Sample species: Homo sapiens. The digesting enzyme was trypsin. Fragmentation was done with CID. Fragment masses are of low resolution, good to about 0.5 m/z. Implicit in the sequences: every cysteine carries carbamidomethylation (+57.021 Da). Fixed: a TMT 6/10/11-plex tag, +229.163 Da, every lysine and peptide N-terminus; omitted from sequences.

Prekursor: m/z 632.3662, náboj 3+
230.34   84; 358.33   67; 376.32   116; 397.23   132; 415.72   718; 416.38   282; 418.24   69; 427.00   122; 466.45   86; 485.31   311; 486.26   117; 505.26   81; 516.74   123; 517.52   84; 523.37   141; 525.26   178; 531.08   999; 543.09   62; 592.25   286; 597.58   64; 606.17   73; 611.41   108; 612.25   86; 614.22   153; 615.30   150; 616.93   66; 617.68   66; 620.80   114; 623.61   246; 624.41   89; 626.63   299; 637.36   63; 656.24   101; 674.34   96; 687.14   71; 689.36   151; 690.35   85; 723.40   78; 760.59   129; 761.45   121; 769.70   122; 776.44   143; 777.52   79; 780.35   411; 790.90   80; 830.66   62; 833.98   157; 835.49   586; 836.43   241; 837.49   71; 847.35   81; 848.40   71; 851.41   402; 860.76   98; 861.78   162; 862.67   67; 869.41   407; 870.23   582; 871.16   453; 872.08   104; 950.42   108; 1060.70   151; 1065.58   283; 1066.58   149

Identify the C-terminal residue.
K (lysine).

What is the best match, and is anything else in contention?
QKDTEPTNFK (99%)

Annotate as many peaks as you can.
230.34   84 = none; 358.33   67 = none; 376.32   116 = y1; 397.23   132 = none; 415.72   718 = b3 2+; 416.38   282 = none; 418.24   69 = y5 2+; 427.00   122 = none; 466.45   86 = b4 2+; 485.31   311 = none; 486.26   117 = none; 505.26   81 = y2-H2O; 516.74   123 = none; 517.52   84 = none; 523.37   141 = y2; 525.26   178 = none; 531.08   999 = b5 2+; 543.09   62 = none; 592.25   286 = none; 597.58   64 = none; 606.17   73 = none; 611.41   108 = none; 612.25   86 = none; 614.22   153 = none; 615.30   150 = none; 616.93   66 = none; 617.68   66 = none; 620.80   114 = none; 623.61   246 = none; 624.41   89 = none; 626.63   299 = prec-H2O 3+; 637.36   63 = y3; 656.24   101 = none; 674.34   96 = none; 687.14   71 = b8 2+; 689.36   151 = none; 690.35   85 = none; 723.40   78 = none; 760.59   129 = b9 2+ or y9-H2O 2+; 761.45   121 = none; 769.70   122 = y9 2+; 776.44   143 = none; 777.52   79 = none; 780.35   411 = none; 790.90   80 = none; 830.66   62 = b3; 833.98   157 = none; 835.49   586 = y5; 836.43   241 = y5 isotope; 837.49   71 = none; 847.35   81 = none; 848.40   71 = none; 851.41   402 = none; 860.76   98 = none; 861.78   162 = none; 862.67   67 = none; 869.41   407 = none; 870.23   582 = none; 871.16   453 = none; 872.08   104 = none; 950.42   108 = none; 1060.70   151 = b5; 1065.58   283 = y7; 1066.58   149 = y7 isotope

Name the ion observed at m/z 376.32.
The peak at m/z 376.32 comes from y1, that is, the last residue (K), charge 1+.

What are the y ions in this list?
y1, y2, y3, y5, y7 and y9.

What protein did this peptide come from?
Condensin complex subunit 2 (NCAPH, Q15003), residues 143 to 152.

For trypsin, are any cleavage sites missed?
1 found, after K2.